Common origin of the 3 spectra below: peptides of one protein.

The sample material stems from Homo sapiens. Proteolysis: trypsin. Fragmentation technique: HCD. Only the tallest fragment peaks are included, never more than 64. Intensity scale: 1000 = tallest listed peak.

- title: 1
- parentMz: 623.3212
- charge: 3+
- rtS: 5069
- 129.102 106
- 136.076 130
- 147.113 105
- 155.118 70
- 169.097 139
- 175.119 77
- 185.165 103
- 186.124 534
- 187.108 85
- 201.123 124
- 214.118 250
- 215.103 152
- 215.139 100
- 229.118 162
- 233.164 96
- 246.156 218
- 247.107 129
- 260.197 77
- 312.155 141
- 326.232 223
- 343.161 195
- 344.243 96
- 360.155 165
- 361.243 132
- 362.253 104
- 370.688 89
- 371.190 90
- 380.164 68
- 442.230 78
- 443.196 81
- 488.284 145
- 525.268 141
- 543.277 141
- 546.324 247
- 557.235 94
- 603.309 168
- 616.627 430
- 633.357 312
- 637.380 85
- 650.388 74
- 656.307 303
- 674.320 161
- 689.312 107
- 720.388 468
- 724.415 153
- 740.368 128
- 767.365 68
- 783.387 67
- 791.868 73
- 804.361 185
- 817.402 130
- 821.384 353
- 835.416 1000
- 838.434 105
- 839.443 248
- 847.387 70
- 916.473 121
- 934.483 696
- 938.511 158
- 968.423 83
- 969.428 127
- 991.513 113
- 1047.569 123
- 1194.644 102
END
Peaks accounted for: 147.113 y1+ +K | 260.197 y2+ +L | 361.243 y3+ +T | 546.324 y5+ +GQ | 633.357 y6+ +S | 720.388 y7+ +S | 835.416 y8+ +D | 1047.569 y10+ +IV | 1194.644 y11+ +F | 214.118 b2+ +NV | 343.161 b3+ +E | 442.230 b4+ +V | 543.277 b5+ +T | 674.320 b6+ +M | 821.384 b7+ +F | 129.102 y1-H2O+ | 817.402 y8-H2O+ | 525.268 b5-H2O+ | 656.307 b6-H2O+ | 804.361 b7-NH3+ | 186.124 a2+ | 934.483 parent++ | 187.108 internal-VD-CO | 201.123 internal-VT | 215.103 internal-VD | 215.139 internal-TL | 229.118 internal-VE | 380.164 internal-TMF
Match: NVEVTMFIVDSSGQTLK
Confidence in the match: near certain
Competing matches: nothing close

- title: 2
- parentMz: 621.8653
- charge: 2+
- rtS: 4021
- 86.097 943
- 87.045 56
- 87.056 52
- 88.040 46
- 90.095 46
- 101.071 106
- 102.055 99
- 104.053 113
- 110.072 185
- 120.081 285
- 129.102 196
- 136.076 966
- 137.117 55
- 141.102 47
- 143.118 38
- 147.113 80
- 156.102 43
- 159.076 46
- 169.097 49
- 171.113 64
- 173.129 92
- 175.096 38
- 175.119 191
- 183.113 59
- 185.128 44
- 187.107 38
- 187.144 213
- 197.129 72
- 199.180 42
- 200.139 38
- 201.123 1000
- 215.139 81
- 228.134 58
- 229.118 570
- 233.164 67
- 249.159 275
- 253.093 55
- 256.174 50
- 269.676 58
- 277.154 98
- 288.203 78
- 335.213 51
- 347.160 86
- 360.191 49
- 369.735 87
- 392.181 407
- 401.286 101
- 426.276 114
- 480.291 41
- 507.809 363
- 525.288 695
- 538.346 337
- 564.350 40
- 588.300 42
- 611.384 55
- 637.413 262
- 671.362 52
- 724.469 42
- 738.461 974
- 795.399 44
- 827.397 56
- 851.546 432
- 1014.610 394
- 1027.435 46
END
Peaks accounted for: 175.119 y1+ +R | 288.203 y2+ +I | 401.286 y3+ +I | 538.346 y4+ +H | 637.413 y5+ +V | 738.461 y6+ +T | 369.735 y6++ | 851.546 y7+ +I | 426.276 y7++ | 1014.610 y8+ +Y | 507.809 y8++ | 564.350 y9++ +I | 229.118 b2+ +DI | 392.181 b3+ +Y | 588.300 b5-H2O+ | 88.040 a1+ | 201.123 a2+ | 187.144 internal-IT-CO | 197.129 internal-IT-H2O | 215.139 internal-IT | 249.159 internal-IY-CO | 277.154 internal-IY | 86.097 immonium L/I | 110.072 immonium H | 136.076 immonium Y
Match: DIYITVHIIR
Confidence in the match: near certain
Competing matches: nothing close

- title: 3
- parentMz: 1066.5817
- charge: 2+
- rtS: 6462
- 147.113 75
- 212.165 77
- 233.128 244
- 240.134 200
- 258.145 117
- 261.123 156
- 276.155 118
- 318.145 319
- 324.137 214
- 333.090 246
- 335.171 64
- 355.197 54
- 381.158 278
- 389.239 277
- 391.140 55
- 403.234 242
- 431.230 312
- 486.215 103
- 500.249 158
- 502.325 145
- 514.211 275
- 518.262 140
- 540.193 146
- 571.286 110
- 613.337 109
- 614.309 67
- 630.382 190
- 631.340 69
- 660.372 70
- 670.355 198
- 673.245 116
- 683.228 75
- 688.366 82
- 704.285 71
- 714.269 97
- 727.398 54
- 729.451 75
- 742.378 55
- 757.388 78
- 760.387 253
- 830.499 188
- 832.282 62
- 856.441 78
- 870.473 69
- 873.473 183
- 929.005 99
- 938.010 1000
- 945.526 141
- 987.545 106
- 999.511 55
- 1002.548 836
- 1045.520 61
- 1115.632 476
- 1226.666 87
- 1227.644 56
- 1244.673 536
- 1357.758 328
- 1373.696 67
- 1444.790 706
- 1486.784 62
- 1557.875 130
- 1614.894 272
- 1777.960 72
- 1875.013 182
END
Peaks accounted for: 147.113 y1+ +K | 276.155 y2+ +E | 389.239 y3+ +L | 502.325 y4+ +I | 630.382 y5+ +Q | 729.451 y6+ +V | 830.499 y7+ +T | 945.526 y8+ +D | 1002.548 y9+ +G | 1115.632 y10+ +I | 1244.673 y11+ +E | 1357.758 y12+ +L | 1444.790 y13+ +S | 1557.875 y14+ +L | 1614.894 y15+ +G | 1777.960 y16+ +Y | 1875.013 y17+ +P | 938.010 y17++ | 987.545 y18++ +V | 258.145 b3+ +GTV | 355.197 b4+ +P | 518.262 b5+ +Y | 688.366 b7+ +GL | 1226.666 y11-H2O+ | 1227.644 y11-NH3+ | 929.005 y17-H2O++ | 240.134 b3-H2O+ | 500.249 b5-H2O+ | 670.355 b7-H2O+ | 757.388 b8-H2O+ | 870.473 b9-H2O+ | 999.511 b10-H2O+ | 660.372 a7+ | 233.128 internal-PY-CO | 261.123 internal-PY | 318.145 internal-PYG | 431.230 internal-PYGL
Match: GTVPYGLSLEIGDTVQILEK
Confidence in the match: near certain
Competing matches: nothing close

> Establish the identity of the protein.
Dedicator of cytokinesis protein 4 (DOCK4, Q8N1I0).